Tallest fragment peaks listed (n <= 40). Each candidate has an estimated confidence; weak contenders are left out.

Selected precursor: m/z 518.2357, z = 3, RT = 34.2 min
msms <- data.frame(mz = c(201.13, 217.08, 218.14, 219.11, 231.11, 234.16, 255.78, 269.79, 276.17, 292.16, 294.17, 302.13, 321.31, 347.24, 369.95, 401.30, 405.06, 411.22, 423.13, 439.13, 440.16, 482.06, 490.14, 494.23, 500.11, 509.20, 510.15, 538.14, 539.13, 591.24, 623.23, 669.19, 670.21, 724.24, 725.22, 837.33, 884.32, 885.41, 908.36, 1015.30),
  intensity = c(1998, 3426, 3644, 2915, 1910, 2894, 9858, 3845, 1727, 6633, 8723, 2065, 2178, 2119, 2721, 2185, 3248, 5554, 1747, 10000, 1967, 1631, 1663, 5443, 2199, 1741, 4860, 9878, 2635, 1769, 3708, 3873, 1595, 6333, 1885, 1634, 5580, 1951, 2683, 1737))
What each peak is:
  439.13 b4
  538.14 b5
  294.17 y2
  292.16 b3
  724.24 y6
  884.32 y7
  494.23 y4
  669.19 b6
  269.79 b5++
  623.23 y5
  539.13 b5 isotope
  440.16 b4 isotope
  885.41 y7 isotope
  725.22 y6 isotope
  423.13 y3
  1015.30 y8
  276.17 y2-H2O
  670.21 b6 isotope
Assignment: PGHFVMC[Carbamidomethyl]TEAEFK
Reliability: 0.99
Matched intensity: 55% | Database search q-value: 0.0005 | Protein's organism: Bacillus subtilis | Measured neutral mass: 1551.685 Da | Order not fixed by the main ion series: P1-H3, F12-K13

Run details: The biological material was derived from Bacillus subtilis subsp. subtilis NCIB 3610 = ATCC 6051 = DSM 10. The sample: strain: NCIB 3610; material: pellicle biofilm cells; time: 32 h. Proteins were digested with trypsin. The data were collected using HCD fragmentation. MS2 resolution: low (0.5 m/z tolerance).